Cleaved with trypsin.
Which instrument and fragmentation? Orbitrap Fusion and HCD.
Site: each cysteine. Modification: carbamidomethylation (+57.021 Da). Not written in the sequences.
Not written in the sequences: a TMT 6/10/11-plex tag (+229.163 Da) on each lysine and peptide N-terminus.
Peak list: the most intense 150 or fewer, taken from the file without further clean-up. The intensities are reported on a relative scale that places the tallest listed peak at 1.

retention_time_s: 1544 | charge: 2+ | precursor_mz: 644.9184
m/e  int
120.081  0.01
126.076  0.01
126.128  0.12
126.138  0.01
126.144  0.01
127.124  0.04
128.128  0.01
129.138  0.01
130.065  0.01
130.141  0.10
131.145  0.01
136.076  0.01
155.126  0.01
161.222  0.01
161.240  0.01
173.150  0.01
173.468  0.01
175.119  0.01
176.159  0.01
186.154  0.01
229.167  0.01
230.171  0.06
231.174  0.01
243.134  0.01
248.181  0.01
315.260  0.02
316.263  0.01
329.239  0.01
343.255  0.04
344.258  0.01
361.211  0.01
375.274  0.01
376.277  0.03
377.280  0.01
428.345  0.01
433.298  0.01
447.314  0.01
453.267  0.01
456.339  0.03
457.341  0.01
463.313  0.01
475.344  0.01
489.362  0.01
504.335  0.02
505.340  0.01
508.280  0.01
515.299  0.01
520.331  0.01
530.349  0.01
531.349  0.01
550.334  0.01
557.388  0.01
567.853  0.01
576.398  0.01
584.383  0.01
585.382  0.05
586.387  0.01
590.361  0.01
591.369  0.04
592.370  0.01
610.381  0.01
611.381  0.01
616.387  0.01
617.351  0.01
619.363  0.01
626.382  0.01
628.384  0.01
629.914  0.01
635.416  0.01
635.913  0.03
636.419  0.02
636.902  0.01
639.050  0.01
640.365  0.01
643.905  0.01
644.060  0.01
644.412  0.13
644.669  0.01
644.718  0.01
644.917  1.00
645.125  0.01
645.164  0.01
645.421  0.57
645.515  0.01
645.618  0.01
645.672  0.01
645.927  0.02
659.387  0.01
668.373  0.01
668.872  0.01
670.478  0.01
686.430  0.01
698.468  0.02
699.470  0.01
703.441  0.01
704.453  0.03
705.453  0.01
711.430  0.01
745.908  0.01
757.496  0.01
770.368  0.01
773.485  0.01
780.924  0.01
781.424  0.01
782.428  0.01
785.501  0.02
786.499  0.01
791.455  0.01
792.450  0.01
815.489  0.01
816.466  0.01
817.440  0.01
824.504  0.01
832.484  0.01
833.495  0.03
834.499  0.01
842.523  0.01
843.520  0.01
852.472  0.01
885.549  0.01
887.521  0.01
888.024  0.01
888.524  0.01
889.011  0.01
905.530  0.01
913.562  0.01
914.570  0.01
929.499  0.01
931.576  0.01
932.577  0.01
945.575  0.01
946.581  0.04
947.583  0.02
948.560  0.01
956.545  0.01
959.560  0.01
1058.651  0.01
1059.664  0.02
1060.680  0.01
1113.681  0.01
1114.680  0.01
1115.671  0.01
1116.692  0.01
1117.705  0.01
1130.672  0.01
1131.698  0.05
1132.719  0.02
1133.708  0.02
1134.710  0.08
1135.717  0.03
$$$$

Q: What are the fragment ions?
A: 376.277 y(1) +K; 447.314 y(2) +A; 504.335 y(3) +G; 591.369 y(4) +S; 704.453 y(5) +L; 833.495 y(6) +E; 946.581 y(7) +L; 343.255 b(1) +L; 456.339 b(2) +L; 585.382 b(3) +E; 698.468 b(4) +L; 785.501 b(5) +S; 842.523 b(6) +G; 913.562 b(7) +A; 815.489 y(6)-H2O; 816.466 y(6)-NH3; 824.504 b(6)-H2O; 315.260 a(1); 428.345 a(2); 557.388 a(3); 635.913 p-H2O²⁺; 644.917 p²⁺; 243.134 internal LE; 230.171 cleaved tag; 126.128 tag reporter; 127.124 tag reporter; 128.128 tag reporter; 129.138 tag reporter; 130.141 tag reporter; 131.145 tag reporter; 231.174 cleaved tag isotope; 316.263 a(1) isotope; 344.258 b(1) isotope; 377.280 y(1) isotope; 457.341 b(2) isotope; 505.340 y(3) isotope; 586.387 b(3) isotope; 592.370 y(4) isotope; 636.419 p-H2O²⁺ isotope; 645.421 p²⁺ isotope; 699.470 b(4) isotope; 705.453 y(5) isotope; 786.499 b(5) isotope; 834.499 y(6) isotope; 843.520 b(6) isotope; 914.570 b(7) isotope; 947.583 y(7) isotope

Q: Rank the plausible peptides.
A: LLELSGAK
Probability: 99%

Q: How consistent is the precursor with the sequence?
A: The error is +4.2 ppm relative to the theoretical m/z of 644.9157.